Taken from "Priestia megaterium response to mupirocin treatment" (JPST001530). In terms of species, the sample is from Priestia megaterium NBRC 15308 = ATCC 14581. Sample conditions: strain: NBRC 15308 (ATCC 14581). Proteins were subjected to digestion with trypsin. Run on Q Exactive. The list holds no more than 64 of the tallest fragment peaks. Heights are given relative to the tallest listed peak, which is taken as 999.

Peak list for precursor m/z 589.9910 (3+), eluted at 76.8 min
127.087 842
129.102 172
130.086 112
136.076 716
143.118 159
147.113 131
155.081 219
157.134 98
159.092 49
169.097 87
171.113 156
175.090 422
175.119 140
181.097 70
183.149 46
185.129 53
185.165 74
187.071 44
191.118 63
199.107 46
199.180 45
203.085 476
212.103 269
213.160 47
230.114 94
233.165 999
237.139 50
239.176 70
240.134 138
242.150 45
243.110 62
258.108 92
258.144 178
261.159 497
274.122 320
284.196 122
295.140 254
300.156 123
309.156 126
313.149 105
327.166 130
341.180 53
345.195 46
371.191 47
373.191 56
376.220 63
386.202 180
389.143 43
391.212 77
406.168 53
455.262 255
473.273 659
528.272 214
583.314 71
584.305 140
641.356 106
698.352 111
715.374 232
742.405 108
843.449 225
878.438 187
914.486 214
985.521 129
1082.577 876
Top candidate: FILPGGTPAATTLHICR (99%)
Mods: none
Formula: C80H130N22O21S
Explained intensity: 36%
Source protein: Corrinoid adenosyltransferase (yvqK, A0A0B6ASS7)
Position in protein: 109-125
Residues the ladder does not order: F1-I2, L3-T7, I15-C16
Interpreted peaks:
175.12,y1+
391.21,y3+
528.27,y4+
641.36,y5+
742.41,y6+
843.45,y7+
914.49,y8+
985.52,y9+
1082.58,y10+
261.16,b2+
583.31,y11-H2O++
233.17,a2+
212.10,internal-PGG
240.13,internal-PAA
313.15,internal-PGGT
327.17,internal-GTPA
341.18,internal-TPAA
Looks chimeric with: AMAVLADAFYNQPTQK (3+), giving y1+ 147.11, b2+ 203.09, b3+ 274.12, b4+ 373.19, y3+ 376.22, y4+ 473.27, y6+ 715.37, y7+ 878.44